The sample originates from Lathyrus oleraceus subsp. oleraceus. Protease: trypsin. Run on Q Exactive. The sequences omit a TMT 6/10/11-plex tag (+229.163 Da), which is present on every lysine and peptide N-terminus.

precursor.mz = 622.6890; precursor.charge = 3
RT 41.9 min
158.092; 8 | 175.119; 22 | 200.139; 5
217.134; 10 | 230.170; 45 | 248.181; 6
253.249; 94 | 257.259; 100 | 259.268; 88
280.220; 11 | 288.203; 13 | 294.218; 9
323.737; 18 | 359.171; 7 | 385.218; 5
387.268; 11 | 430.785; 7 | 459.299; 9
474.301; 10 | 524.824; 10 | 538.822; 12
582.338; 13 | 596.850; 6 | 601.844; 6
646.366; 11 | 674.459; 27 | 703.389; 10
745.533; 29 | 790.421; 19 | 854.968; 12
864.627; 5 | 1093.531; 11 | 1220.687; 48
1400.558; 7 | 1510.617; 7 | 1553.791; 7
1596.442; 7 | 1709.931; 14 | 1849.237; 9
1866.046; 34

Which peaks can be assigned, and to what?
158.092 = y1-NH3, 175.119 = y1, 230.170 = cleaved tag, 288.203 = y2, 294.218 = b1²⁺, 359.171 = internal PFN, 385.218 = y3-NH3, 387.268 = b3²⁺, 430.785 = b4²⁺, 474.301 = b5²⁺, 538.822 = b6²⁺, 582.338 = b7²⁺, 601.844 = b8-H2O²⁺, 646.366 = y5, 674.459 = b2, 703.389 = y6, 745.533 = a3, 790.421 = y7, 1093.531 = y10, 1220.687 = b8, 1866.046 = p

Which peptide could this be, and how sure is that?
{"KSVSSESGPFNLR": "confident, 99%"}

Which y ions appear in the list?
y1, y2, y5, y6, y7 and y10.

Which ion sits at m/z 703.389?
Ion y6 is the peak at m/z 703.389: the last 6 residues (GPFNLR), charge 1+.

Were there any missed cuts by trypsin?
Uncut after K1; total 1.

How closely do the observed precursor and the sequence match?
The theoretical m/z is 622.6877, which gives an error of +2.1 ppm.